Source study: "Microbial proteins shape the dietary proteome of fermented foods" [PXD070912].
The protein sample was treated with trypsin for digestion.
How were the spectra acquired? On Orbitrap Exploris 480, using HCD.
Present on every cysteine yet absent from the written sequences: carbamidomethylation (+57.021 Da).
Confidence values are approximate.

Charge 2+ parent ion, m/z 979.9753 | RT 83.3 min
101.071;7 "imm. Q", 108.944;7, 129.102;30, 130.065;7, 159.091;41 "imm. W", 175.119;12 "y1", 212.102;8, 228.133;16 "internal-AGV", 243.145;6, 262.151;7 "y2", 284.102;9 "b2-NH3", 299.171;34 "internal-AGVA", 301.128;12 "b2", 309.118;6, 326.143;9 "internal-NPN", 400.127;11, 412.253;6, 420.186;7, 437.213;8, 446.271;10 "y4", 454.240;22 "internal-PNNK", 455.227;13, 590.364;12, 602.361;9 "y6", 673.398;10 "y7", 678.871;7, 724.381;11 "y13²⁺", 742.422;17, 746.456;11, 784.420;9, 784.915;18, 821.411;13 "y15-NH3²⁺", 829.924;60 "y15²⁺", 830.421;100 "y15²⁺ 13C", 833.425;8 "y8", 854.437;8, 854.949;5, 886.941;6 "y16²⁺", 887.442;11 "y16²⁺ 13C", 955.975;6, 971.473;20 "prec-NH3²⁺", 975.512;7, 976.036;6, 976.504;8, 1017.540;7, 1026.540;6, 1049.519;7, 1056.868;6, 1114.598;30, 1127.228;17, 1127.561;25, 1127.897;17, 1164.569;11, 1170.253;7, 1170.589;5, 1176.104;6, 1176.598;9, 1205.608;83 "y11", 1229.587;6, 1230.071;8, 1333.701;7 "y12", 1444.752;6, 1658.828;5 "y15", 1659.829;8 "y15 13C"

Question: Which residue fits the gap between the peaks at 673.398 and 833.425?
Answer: The distance between the peaks is 160.027, which fits the residue mass of cysteine (C) with carbamidomethylation, 160.031.

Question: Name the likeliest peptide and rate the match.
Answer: WNPNNKPFQCAGVALSR - 90%

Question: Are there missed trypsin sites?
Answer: No missed cleavages.